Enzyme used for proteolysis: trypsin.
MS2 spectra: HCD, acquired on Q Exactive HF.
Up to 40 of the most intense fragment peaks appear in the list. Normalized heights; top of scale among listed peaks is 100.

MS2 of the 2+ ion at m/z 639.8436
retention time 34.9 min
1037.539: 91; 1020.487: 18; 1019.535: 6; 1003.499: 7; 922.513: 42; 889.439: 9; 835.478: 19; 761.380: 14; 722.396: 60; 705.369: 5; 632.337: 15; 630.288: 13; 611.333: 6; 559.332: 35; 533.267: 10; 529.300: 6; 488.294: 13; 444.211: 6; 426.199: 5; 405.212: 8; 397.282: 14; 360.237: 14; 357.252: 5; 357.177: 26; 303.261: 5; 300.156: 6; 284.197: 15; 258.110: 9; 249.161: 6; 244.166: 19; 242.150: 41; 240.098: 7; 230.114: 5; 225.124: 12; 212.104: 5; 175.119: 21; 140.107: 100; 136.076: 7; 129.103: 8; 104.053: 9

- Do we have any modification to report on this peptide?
  Yes, namely propionylation on K2.

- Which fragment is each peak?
  1037.539 (y9), 722.396 (y6), 922.513 (y8), 242.150 (b2), 559.332 (y5), 357.177 (b3), 175.119 (y1), 835.478 (y7), 360.237 (y3), 488.294 (y4), 225.124 (b2-NH3), 136.076 (immonium Y), 444.211 (b4), 1019.535 (y9-H2O), 300.156 (internal K(+56.03)D), 611.333 (y10(2+)), 426.199 (b4-H2O), 705.369 (y6-NH3)

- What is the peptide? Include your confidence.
  GK(+56.03)DSLYAQGKR - probable

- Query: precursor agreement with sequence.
  Calc. m/z 639.8437, error -0.1 ppm.

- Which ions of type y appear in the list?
  y1, y3, y4, y5, y6, y7, y8, y9 and y10.

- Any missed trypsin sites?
  1, located after K10.